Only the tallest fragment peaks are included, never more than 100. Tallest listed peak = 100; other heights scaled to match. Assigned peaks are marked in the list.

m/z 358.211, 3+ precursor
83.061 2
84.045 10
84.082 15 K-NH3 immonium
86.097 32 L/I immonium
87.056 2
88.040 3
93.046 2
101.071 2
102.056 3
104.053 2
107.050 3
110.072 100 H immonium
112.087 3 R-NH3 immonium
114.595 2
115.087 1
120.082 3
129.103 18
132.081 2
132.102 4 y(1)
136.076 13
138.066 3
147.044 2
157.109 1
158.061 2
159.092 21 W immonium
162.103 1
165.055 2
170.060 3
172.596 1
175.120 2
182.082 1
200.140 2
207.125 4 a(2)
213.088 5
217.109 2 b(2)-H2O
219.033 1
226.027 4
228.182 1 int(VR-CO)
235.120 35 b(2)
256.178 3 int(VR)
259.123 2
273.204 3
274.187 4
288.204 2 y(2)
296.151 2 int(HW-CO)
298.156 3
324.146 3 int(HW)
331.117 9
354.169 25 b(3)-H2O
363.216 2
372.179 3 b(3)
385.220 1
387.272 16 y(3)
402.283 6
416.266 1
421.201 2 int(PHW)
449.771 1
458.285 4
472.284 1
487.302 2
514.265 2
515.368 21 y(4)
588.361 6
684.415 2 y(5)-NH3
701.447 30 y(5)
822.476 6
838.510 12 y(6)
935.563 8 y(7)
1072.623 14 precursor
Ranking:
* HPHWKVRL [near certain]
Formula: C51H77N17O9
Cleavages seen: 7 of 7
Protein match: TELO2-interacting protein 1 homolog (TTI1, O43156)

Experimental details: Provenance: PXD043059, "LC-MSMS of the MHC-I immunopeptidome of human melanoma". The sample was obtained from Homo sapiens. Sample details: extract: MHC class I immunoprecipitated peptides. Note that the peptides were measured with no protease digestion. Spectra were acquired on orbitrap.